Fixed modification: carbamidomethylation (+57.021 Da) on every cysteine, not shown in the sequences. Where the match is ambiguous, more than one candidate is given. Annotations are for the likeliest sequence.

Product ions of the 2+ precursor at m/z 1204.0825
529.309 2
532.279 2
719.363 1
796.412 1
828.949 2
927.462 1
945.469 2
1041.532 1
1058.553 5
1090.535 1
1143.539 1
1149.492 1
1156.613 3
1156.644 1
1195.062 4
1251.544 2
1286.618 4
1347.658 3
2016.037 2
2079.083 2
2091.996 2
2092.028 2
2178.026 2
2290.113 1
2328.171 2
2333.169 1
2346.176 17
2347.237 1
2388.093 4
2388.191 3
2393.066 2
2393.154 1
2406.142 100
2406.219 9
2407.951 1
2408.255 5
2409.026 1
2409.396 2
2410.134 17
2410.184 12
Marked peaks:
parent-H2O++ 1195.062
y10 1156.613
y18 2091.996
b11 1251.544
y6 719.363
Hits:
#1 LDSPIDFCAMTPLQVENSLEK - weak
Precursor neutral mass: 2406.150 Da

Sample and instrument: Source species: Chryseobacterium nematophagum. Overnight culture supernatants were filtered and proteins precipitated with TCA, then digested with trypsin by FASP. Peptides were run by nanoLC on a C18 Aurora column coupled to a timsTOF HT in DDA-PASEF mode. Sample details: material: culture supernatant (secreted proteins); time: overnight culture; extract: TCA precipitation. The digesting enzyme was trypsin. Run on timsTOF HT.